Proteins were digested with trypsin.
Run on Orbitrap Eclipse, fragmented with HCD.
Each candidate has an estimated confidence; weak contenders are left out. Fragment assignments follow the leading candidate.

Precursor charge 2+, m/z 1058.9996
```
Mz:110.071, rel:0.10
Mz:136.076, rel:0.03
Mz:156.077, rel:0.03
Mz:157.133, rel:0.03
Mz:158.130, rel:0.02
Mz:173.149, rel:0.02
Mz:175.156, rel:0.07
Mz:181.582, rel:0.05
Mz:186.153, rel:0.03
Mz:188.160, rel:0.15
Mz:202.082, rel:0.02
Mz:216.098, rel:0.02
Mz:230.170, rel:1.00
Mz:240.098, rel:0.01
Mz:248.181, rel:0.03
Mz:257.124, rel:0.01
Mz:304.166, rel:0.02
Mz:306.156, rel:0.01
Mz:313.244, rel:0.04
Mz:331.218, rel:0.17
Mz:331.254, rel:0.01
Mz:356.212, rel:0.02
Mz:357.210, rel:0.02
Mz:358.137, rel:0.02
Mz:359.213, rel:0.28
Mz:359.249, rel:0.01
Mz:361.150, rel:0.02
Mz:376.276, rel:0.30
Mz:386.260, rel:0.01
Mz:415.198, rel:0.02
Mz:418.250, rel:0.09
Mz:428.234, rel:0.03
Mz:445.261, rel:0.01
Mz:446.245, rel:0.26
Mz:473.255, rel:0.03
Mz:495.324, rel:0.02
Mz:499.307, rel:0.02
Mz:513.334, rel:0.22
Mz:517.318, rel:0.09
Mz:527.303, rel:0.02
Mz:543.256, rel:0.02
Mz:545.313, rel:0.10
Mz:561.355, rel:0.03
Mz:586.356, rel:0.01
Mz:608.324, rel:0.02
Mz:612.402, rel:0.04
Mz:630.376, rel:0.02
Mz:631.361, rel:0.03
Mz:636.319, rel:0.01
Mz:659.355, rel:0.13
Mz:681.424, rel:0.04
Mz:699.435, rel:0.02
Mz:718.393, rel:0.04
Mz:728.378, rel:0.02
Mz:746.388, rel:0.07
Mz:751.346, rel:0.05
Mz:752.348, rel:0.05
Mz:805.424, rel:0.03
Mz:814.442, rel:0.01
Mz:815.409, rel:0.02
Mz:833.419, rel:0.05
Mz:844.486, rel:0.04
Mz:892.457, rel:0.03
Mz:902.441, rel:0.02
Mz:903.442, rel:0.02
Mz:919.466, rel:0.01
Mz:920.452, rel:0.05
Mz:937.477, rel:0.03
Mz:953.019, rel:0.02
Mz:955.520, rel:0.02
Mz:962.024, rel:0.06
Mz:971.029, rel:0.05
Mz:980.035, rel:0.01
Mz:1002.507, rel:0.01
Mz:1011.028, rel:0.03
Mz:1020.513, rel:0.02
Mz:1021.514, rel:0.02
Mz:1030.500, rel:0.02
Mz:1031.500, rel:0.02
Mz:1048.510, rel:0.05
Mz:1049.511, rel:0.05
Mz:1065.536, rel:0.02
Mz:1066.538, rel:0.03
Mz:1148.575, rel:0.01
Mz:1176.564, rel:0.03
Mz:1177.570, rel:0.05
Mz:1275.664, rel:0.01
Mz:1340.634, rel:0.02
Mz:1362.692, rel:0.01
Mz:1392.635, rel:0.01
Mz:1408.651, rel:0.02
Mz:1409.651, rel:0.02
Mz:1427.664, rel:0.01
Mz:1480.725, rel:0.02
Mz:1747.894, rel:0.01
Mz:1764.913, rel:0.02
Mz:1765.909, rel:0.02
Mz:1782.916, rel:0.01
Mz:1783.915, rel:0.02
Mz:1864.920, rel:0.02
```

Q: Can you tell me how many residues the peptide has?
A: 11 amino acid residues.

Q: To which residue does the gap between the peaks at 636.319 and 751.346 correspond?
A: The gap comes to 115.027. The residue that fits is aspartate (D), residue mass 115.027.

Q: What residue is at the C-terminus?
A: K (lysine).

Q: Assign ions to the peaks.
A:
376.28  y1 +K(tmt)
561.36  y3 +GQ
359.21  b1 +(tmt)-E
473.26  b2 +N
636.32  b3 +Y
751.35  b4 +D
359.25  y1-NH3
630.38  y4-H3PO4
331.22  a1
445.26  a2
608.32  a3
136.08  imm Y
230.17  tag ion

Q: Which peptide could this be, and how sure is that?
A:
#1 (tmt)-ENYDK(tmt)S(ph)NS(ph)GQK(tmt) [0.99]